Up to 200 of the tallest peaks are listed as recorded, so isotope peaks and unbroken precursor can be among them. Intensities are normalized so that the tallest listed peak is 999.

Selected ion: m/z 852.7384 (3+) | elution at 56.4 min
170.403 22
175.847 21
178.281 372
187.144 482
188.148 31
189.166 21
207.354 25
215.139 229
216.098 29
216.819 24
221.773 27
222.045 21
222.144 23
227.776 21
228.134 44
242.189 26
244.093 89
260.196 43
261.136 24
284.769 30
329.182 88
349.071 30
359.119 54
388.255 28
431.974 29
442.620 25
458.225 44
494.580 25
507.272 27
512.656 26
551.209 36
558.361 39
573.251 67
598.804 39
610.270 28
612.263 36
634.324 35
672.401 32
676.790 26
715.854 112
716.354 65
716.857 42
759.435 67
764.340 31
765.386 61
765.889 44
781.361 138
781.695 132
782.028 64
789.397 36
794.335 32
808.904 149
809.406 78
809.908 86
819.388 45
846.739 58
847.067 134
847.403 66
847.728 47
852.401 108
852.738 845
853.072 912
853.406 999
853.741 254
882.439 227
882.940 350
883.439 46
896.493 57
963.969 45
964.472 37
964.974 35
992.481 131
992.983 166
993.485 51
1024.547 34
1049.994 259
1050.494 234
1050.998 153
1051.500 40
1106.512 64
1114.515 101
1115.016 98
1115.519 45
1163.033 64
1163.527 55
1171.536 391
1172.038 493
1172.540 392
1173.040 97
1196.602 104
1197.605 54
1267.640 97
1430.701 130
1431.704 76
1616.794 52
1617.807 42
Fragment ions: y2 +LK = 260.196, y3 +Q = 388.255, y5 +GI = 558.361, y6 +N = 672.401, y7 +S = 759.435, y8 +H = 896.493, y9 +Q = 1024.547, y11 +GD = 1196.602, y11++ = 598.804, y12 +A = 1267.640, y12++ = 634.324, y13 +Y = 1430.701, y13++ = 715.854, y14++ +V = 765.386, y15 +S = 1616.794, y15++ = 808.904, y16++ +F = 882.439, y17++ +Y = 963.969, y18++ +G = 992.481, y19++ +D = 1049.994, y20++ +E = 1114.515, y21++ +N = 1171.536, y21+++ = 781.361, b2 +TL = 215.139, b3 +N = 329.182, b4 +E = 458.225, b5 +D = 573.251, y21-NH3++ = 1163.033, b6-H2O = 612.263, a2 = 187.144, prec-H2O+++ = 846.739, prec-NH3+++ = 847.067, prec+++ = 852.738, int(NE-CO) = 216.098, int(LN) = 228.134, int(NE) = 244.093, int(NED) = 359.119, a2 isotope = 188.148, y13++ isotope = 716.354, y13++ 2nd isotope = 716.857, y14++ isotope = 765.889, y21+++ isotope = 781.695, y21+++ 2nd isotope = 782.028, y15++ isotope = 809.406, y15++ 2nd isotope = 809.908, prec-NH3+++ isotope = 847.403, prec+++ isotope = 853.072, prec+++ 2nd isotope = 853.406, prec+++ 3rd isotope = 853.741, y16++ isotope = 882.940, y16++ 2nd isotope = 883.439, y17++ isotope = 964.472, y17++ 2nd isotope = 964.974, y18++ isotope = 992.983, y18++ 2nd isotope = 993.485, y19++ isotope = 1050.494, y19++ 2nd isotope = 1050.998, y19++ 3rd isotope = 1051.500, y20++ isotope = 1115.016, y20++ 2nd isotope = 1115.519, y21-NH3++ isotope = 1163.527, y21++ isotope = 1172.038, y21++ 2nd isotope = 1172.540, y21++ 3rd isotope = 1173.040, y11 isotope = 1197.605, y13 isotope = 1431.704, y15 isotope = 1617.807
Rank 1: TLNEDGYFSVYAGDQHSNGIQLK
ID confidence: firm
Mods: none
Calculated monoisotopic mass: 2555.1928 Da
Share of listed intensity explained: 89%
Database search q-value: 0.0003
Taxon: Bacillus subtilis
Residues whose order the peaks leave open: T1-L2, G13-D14, G19-I20, L22-K23

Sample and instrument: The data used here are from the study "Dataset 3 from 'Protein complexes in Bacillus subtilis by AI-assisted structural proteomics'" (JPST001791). Material from Bacillus subtilis subsp. subtilis str. 168 was analysed. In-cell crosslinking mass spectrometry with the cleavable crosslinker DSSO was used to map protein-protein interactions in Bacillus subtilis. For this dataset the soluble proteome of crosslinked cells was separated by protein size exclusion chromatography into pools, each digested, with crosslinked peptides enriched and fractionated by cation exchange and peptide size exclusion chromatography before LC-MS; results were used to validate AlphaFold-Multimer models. Conditions of this sample: strain: 168; material: cells, soluble proteome; treatment: in-cell crosslinking with DSSO; extract: crosslinked peptides enriched by cation exchange and size exclusion chromatography. Protease used: trypsin. What were the spectra measured on? Orbitrap Fusion Lumos.